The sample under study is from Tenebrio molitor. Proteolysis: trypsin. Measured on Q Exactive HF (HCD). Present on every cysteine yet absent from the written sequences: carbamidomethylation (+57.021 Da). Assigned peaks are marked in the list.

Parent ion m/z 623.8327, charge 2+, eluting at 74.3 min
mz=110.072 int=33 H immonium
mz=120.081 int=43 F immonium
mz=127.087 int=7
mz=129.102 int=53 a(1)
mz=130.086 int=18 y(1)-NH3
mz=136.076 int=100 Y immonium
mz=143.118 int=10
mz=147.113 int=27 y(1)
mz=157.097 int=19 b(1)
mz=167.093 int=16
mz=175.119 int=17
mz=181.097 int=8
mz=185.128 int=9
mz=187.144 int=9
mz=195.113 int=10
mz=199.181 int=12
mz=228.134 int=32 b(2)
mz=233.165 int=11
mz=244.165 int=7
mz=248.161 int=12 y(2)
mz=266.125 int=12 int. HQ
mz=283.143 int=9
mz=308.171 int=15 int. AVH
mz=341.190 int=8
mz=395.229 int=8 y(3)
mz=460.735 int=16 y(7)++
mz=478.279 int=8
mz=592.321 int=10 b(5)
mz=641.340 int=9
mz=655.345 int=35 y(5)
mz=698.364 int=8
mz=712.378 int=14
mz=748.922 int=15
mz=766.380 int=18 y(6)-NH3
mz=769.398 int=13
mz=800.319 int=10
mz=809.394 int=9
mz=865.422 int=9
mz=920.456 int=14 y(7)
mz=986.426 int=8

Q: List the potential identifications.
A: [+43.0058]-IAVHQPYFTK (very likely, 85%)

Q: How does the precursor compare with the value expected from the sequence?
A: The calculated m/z comes out at 623.8326, for an error of +0.2 ppm.

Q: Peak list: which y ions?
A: y1, y2, y3, y5 and y7.

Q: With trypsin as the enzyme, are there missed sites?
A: No missed sites.

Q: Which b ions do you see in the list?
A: b1, b2 and b5.